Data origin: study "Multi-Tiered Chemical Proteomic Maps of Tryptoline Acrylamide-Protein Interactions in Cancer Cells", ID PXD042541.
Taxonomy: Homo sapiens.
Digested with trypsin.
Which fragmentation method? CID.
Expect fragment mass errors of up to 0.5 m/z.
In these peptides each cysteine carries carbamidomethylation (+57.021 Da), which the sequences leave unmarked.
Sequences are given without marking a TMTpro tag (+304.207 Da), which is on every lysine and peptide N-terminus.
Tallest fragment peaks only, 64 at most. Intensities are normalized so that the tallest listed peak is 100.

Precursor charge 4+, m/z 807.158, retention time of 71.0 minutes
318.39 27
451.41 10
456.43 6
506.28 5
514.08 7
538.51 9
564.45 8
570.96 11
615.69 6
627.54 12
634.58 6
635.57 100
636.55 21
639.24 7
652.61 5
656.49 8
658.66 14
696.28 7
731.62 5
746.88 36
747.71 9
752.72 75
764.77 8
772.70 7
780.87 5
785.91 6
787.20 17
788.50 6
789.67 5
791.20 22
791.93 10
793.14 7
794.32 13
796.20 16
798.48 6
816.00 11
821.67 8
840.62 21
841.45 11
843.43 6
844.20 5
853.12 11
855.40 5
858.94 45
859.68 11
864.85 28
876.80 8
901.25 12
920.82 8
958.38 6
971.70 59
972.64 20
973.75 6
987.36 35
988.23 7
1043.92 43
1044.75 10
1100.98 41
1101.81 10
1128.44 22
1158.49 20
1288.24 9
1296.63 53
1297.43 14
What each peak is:
* 318.39 = y3++
* 451.41 = y1
* 456.43 = y5++
* 514.08 = y6++
* 538.51 = y2
* 564.45 = b2
* 570.96 = y7++
* 627.54 = y8++
* 635.57 = y3
* 636.55 = y3 M+1
* 639.24 = y11+++
* 752.72 = y14+++
* 764.77 = y4
* 840.62 = b4
* 841.45 = b4 M+1
* 901.25 = y10++
* 958.38 = y11++
* 971.70 = b5
* 972.64 = b5 M+1
* 987.36 = b11++
* 1043.92 = b12++
* 1100.98 = b13++
* 1128.44 = y14++
* 1158.49 = b14++
Hits:
- CVFEMPNENDKLNDM[+15.9949]EPSK: 0.99
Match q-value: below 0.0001
Protein's organism: Homo sapiens
Measured neutral mass: 3224.603 Da
Stretches of unproven order: C1-V2, F3-E4, P6-E8, D10-K11